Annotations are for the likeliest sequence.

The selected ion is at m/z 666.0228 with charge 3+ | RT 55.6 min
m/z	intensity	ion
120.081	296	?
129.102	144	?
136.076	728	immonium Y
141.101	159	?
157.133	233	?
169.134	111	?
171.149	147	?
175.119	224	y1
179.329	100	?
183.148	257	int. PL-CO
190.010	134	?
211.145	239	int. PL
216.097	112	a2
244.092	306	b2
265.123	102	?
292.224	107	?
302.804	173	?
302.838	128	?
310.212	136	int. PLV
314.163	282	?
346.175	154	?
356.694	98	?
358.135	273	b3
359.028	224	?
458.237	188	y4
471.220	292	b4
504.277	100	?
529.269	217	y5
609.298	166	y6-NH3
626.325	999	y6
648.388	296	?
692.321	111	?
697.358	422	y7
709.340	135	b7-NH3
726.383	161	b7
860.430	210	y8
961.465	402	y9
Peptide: NENLLAAPLVTYAPAGPER (99%)
PTMs: none; Formula: C89H142N24O28; Theoretical neutral mass: 1995.0425 Da; Backbone bonds with an ion: 11 of 18; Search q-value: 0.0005

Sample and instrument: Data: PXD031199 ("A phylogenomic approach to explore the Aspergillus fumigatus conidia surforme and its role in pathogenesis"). Recorded for this sample: material: conidial surface peptides (trypsin shaving); medium: potato dextrose agar. Peptides were generated by digestion with trypsin. The mass spectrometer used for acquisition was Q Exactive HF.